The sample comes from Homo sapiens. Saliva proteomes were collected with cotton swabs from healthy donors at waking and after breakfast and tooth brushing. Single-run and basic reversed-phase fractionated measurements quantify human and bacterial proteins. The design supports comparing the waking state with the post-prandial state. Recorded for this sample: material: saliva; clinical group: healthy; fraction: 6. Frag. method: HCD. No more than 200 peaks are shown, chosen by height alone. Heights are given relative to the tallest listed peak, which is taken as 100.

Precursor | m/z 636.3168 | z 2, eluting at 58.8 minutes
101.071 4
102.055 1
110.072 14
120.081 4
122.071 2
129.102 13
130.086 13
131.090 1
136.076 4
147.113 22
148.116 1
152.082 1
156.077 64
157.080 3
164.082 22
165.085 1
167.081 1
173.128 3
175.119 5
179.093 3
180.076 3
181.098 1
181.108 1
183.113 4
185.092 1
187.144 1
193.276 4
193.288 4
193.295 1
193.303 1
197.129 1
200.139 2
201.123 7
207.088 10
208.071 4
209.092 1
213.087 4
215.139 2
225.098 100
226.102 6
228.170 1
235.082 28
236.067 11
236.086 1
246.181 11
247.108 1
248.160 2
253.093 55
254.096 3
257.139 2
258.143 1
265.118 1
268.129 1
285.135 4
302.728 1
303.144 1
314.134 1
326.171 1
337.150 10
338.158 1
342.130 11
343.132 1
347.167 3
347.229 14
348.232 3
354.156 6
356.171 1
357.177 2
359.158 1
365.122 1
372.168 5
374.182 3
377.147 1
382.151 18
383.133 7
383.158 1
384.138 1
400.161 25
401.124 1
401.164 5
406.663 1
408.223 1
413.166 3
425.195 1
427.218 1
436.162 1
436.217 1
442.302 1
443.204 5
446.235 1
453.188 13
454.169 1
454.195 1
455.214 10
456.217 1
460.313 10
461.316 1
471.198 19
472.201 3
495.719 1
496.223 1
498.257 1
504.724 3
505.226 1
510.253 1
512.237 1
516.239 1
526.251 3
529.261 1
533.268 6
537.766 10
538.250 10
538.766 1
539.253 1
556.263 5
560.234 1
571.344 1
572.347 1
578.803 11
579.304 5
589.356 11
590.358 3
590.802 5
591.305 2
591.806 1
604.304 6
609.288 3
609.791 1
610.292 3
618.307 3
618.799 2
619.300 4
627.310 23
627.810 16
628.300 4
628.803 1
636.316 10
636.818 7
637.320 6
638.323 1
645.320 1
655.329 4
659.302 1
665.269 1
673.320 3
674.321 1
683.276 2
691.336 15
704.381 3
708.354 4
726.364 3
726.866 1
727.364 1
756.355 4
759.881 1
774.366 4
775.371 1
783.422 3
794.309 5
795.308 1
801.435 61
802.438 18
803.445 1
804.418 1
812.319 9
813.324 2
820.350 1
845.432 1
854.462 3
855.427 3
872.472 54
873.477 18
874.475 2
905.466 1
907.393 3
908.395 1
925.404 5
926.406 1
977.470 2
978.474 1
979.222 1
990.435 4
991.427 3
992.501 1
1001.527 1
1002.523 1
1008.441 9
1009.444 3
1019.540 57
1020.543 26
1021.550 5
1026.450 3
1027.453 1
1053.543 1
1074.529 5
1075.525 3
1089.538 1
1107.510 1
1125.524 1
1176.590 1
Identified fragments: y1 at 147.113, y2 at 246.181, y3 at 347.229, y4 at 460.313, y5 at 589.356, y6 at 704.381, y7 at 801.435, y8 at 872.472, y9 at 1019.540, y10²⁺ at 578.803, b2 at 253.093, b3 at 400.161, b4 at 471.198, b6 at 683.276, b7 at 812.319, b7²⁺ at 406.663, b8 at 925.404, b9 at 1026.450, b10 at 1125.524, y1-H2O at 129.102, y1-NH3 at 130.086, y2-H2O at 228.170, y4-H2O at 442.302, y5-H2O at 571.344, y7-H2O at 783.422, y8-H2O at 854.462, y9-H2O at 1001.527, b2-H2O at 235.082, b2-NH3 at 236.067, b3-H2O at 382.151, b3-NH3 at 383.133, b4-H2O at 453.188, b4-NH3 at 454.169, b6-H2O at 665.269, b7-H2O at 794.309, b8-H2O at 907.393, b9-H2O at 1008.441, b9-H2O²⁺ at 504.724, b10-H2O at 1107.510, a2 at 225.098, a3 at 372.168, a4 at 443.204, p-H2O²⁺ at 627.310, p²⁺ at 636.316, internal TV-CO at 173.128, internal TV-H2O at 183.113, internal PD-CO at 185.092, internal LT-CO at 187.144, internal LT-H2O at 197.129, internal TV at 201.123, internal PD at 213.087, internal LT at 215.139, internal HF-CO at 257.139, internal HF at 285.135, internal PDE at 342.130, internal HFA at 356.171, internal APDE at 413.166, internal PDEL at 455.214, internal PDELT at 556.263, internal PDELTV at 655.329, imm. E at 102.055, imm. H at 110.072, imm. F at 120.081, y1-NH3 M+1 at 131.090, y1 M+1 at 148.116, a2 M+1 at 226.102, b2-H2O M+1 at 236.086, b2 M+1 at 254.096, internal HF-CO M+1 at 258.143, internal PDE M+1 at 343.132, y3 M+1 at 348.232, b3-H2O M+1 at 383.158, b3-NH3 M+1 at 384.138, b3 M+1 at 401.164, b4-H2O M+1 at 454.195, internal PDEL M+1 at 456.217, y4 M+1 at 461.316, b4 M+1 at 472.201, b9-H2O²⁺ M+1 at 505.226, y5-H2O M+1 at 572.347, y10²⁺ M+1 at 579.304, y5 M+1 at 590.358, p-H2O²⁺ M+1 at 627.810, p²⁺ M+1 at 636.818, p²⁺ M+2 at 637.320, b7-H2O M+1 at 795.308, y7 M+1 at 802.438, y7 M+2 at 803.445, b7 M+1 at 813.324, y8 M+1 at 873.477, y8 M+2 at 874.475, b8-H2O M+1 at 908.395, b8 M+1 at 926.406, y9-H2O M+1 at 1002.523, b9-H2O M+1 at 1009.444, y9 M+1 at 1020.543, y9 M+2 at 1021.550, b9 M+1 at 1027.453
Candidate: N[Deamidated]HFAPDELTVK (secure, 99%)
Molecular formula: C57H86N14O19
Calculated mass: 1270.6194 Da
Share of listed intensity explained: 73%
Order not fixed by the main ion series: none
Apparently also in the isolation window: DIQM[Oxidation]TQSPSTLSASVGDR, 3+, precursor 636.97. Ions: y1 at 175.119, y3 at 347.167, b3 at 357.177, y4 at 446.235, y5 at 533.268, y6 at 604.304, y7 at 691.336, y8 at 804.418, b7 at 820.350, y9 at 905.466, y10 at 992.501, y12 at 1176.590